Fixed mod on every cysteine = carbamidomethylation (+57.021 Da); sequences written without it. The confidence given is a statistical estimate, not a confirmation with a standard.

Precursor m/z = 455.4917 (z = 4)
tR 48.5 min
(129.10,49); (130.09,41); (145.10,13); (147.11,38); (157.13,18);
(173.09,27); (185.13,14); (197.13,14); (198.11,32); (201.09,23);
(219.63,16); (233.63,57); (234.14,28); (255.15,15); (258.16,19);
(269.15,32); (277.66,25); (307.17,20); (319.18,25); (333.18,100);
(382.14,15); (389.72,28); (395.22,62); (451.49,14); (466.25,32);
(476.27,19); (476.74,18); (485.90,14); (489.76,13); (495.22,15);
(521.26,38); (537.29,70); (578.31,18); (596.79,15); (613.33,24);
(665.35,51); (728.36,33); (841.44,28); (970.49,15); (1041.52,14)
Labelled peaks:
147.11  y1
234.14  y2
476.27  y4
613.33  y5
307.17  y5++
728.36  y6
841.44  y7
970.49  y8
1041.52  y9
521.26  y9++
258.16  b2
395.22  b3
198.11  b3++
466.25  b4
233.63  b4++
537.29  b5
269.15  b5++
665.35  b6
333.18  b6++
389.72  b7++
489.76  b9++
129.10  y1-H2O
130.09  y1-NH3
476.74  y8-H2O++
157.13  internal LA-CO
173.09  internal AE-CO
185.13  internal LA
201.09  internal AE
382.14  internal DHE
495.22  internal ELDH
Peptide: TRHAAQLAELDHELSK (99%)
Monoisotopic mass: 1817.9384 Da | Intensity explained: 85% | Backbone bonds with an ion: 13 of 15 | Source protein: non-specific serine/threonine protein kinase (LOC113498184, A0A7E5VZY4) | Species: Trichoplusia ni | Measured neutral mass: 1817.938 Da | Order taken from the database: T1-R2, E13-L14

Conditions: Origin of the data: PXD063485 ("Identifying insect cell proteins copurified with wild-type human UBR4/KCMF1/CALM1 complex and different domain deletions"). This one is from Trichoplusia ni. The sample: strain: High Five cells; material: purified recombinant human UBR4/KCMF1/CALM1 complex with copurified insect proteins; extract: HisTrap affinity and size-exclusion purification. The sample was digested using trypsin. Instrument: Orbitrap Exploris 480; fragmentation: HCD.